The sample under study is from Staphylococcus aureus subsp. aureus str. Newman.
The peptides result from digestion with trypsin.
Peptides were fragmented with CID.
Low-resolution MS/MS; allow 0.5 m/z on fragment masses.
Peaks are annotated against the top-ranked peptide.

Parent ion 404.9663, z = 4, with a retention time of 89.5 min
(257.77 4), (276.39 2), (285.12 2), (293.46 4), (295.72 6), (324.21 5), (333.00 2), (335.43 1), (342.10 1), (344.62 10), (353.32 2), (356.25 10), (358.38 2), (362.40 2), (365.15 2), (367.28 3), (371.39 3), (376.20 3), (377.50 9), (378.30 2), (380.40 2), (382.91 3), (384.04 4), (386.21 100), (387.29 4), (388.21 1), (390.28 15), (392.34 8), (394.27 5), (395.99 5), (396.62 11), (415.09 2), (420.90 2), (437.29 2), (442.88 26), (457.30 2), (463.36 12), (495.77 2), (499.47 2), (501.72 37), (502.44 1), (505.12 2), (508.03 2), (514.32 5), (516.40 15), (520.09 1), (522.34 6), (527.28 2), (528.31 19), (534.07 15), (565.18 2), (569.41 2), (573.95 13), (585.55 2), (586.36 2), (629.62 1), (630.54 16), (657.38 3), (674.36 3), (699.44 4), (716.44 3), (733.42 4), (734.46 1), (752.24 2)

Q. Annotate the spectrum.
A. 386.21 y6^2; 442.88 y7^2; 516.40 y8^2; 344.62 y8^3; 573.95 y9^2; 630.54 y10^2; 463.36 y11^3; 501.72 y12^3; 586.36 b5; 733.42 b6; 367.28 b6^2; 734.46 b6 13C

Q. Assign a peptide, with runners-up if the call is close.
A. NDKIDFIWSHTLK
Match probability: 99%

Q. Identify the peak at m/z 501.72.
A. It is y12^3 at m/z 501.72: the last 12 residues (DKIDFIWSHTLK), charge 3+.

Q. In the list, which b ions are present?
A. b5 and b6.